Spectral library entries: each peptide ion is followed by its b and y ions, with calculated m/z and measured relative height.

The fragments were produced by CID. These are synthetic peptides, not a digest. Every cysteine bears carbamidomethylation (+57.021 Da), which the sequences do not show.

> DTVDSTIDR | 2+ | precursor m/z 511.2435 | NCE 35
mz:175.119 ab:73 y1
mz:217.082 ab:258 b2
mz:290.146 ab:121 y2
mz:296.158 ab:1 y5++
mz:316.150 ab:85 b3
mz:403.206 ab:362 y7++
mz:403.230 ab:362 y3
mz:431.177 ab:173 b4
mz:453.730 ab:45 y8++
mz:504.278 ab:177 y4
mz:518.209 ab:24 b5
mz:591.310 ab:344 y5
mz:619.257 ab:48 b6
mz:706.337 ab:999 y6
mz:732.341 ab:30 b7
mz:805.405 ab:564 y7
mz:847.368 ab:31 b8
mz:906.453 ab:1 y8

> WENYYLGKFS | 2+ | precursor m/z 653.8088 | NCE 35
mz:253.118 ab:385 y2
mz:276.163 ab:17 y5++
mz:316.129 ab:394 b2
mz:381.213 ab:148 y3
mz:430.172 ab:166 b3
mz:438.235 ab:840 y4
mz:439.226 ab:182 y7++
mz:496.248 ab:20 y8++
mz:527.753 ab:55 b8++
mz:551.319 ab:602 y5
mz:593.235 ab:519 b4
mz:601.287 ab:506 b9++
mz:714.382 ab:782 y6
mz:756.299 ab:287 b5
mz:869.383 ab:468 b6
mz:877.445 ab:344 y7
mz:926.404 ab:149 b7
mz:991.488 ab:999 y8
mz:1054.499 ab:662 b8
mz:1120.531 ab:124 y9
mz:1201.568 ab:68 b9

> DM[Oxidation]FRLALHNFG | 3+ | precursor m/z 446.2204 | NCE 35
mz:223.108 ab:71 y2
mz:237.608 ab:4 y4++
mz:263.070 ab:158 b2
mz:283.623 ab:87 b4++
mz:294.150 ab:15 y5++
mz:329.669 ab:57 y6++
mz:337.151 ab:36 y3
mz:340.165 ab:99 b5++
mz:375.684 ab:254 b6++
mz:410.138 ab:75 b3
mz:432.226 ab:31 b7++
mz:464.262 ab:87 y8++
mz:474.210 ab:42 y4
mz:500.755 ab:130 b8++
mz:537.796 ab:999 y9++
mz:557.777 ab:330 b9++
mz:566.239 ab:88 b4
mz:587.294 ab:313 y5
mz:611.313 ab:49 y10++
mz:631.311 ab:448 b10++
mz:658.331 ab:108 y6
mz:679.323 ab:49 b5
mz:750.360 ab:17 b6
mz:771.415 ab:34 y7
mz:863.444 ab:18 b7
mz:927.516 ab:1 y8
mz:1000.503 ab:1 b8

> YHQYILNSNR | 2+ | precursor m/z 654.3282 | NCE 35
mz:289.162 ab:21 y2
mz:301.130 ab:631 b2
mz:302.164 ab:75 y5++
mz:353.171 ab:29 b5++
mz:376.194 ab:61 y3
mz:429.188 ab:263 b3
mz:440.238 ab:16 y7++
mz:490.237 ab:168 y4
mz:504.267 ab:16 y8++
mz:510.251 ab:11 b8++
mz:567.272 ab:25 b9++
mz:572.797 ab:318 y9++
mz:592.251 ab:154 b4
mz:603.321 ab:312 y5
mz:705.336 ab:173 b5
mz:716.405 ab:212 y6
mz:818.420 ab:122 b6
mz:879.468 ab:475 y7
mz:932.462 ab:37 b7
mz:1007.527 ab:999 y8
mz:1019.495 ab:18 b8
mz:1133.537 ab:23 b9
mz:1144.586 ab:7 y9

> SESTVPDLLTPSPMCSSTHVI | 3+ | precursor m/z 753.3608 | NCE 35
mz:217.082 ab:8 b2
mz:231.170 ab:2 y2
mz:235.142 ab:3 y4++
mz:304.114 ab:13 b3
mz:322.174 ab:2 y6++
mz:368.229 ab:1 y3
mz:402.189 ab:1 y7++
mz:405.162 ab:9 b4
mz:467.710 ab:3 y8++
mz:469.277 ab:20 y4
mz:504.230 ab:106 b5
mz:516.236 ab:28 y9++
mz:556.309 ab:4 y5
mz:559.752 ab:4 y10++
mz:601.283 ab:5 b6
mz:608.278 ab:126 y11++
mz:643.341 ab:11 y6
mz:658.802 ab:149 y12++
mz:715.344 ab:21 y13++
mz:716.310 ab:33 b7
mz:771.886 ab:13 y14++
mz:803.372 ab:11 y7
mz:829.394 ab:11 b8
mz:829.400 ab:11 y15++
mz:877.926 ab:999 y16++
mz:927.460 ab:76 y17++
mz:934.412 ab:8 y8
mz:942.478 ab:35 b9
mz:977.984 ab:43 y18++
mz:1014.456 ab:18 b19++
mz:1021.500 ab:281 y19++
mz:1031.465 ab:11 y9
mz:1043.526 ab:25 b10
mz:1063.990 ab:38 b20++
mz:1140.578 ab:1 b11
mz:1215.550 ab:32 y11
mz:1227.610 ab:4 b12
mz:1316.597 ab:6 y12
mz:1429.681 ab:1 y13
mz:1455.704 ab:1 b14

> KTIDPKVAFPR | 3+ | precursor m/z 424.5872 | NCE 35
mz:172.121 ab:1 b3++
mz:175.119 ab:15 y1
mz:210.124 ab:1 y3++
mz:230.150 ab:2 b2
mz:272.172 ab:3 y2
mz:278.160 ab:1 b5++
mz:295.176 ab:4 y5++
mz:342.208 ab:10 b6++
mz:343.234 ab:7 b3
mz:359.224 ab:8 y6++
mz:391.742 ab:8 b7++
mz:407.750 ab:999 y7++
mz:419.240 ab:7 y3
mz:427.261 ab:1 b8++
mz:458.261 ab:319 b4
mz:465.264 ab:7 y8++
mz:490.277 ab:20 y4
mz:500.795 ab:3 b9++
mz:521.806 ab:5 y9++
mz:549.321 ab:7 b10++
mz:555.314 ab:2 b5
mz:572.330 ab:43 y10++
mz:589.346 ab:30 y5
mz:683.409 ab:4 b6
mz:717.441 ab:2 y6
mz:782.477 ab:1 b7
mz:814.493 ab:1 y7
mz:853.514 ab:1 b8
mz:929.520 ab:1 y8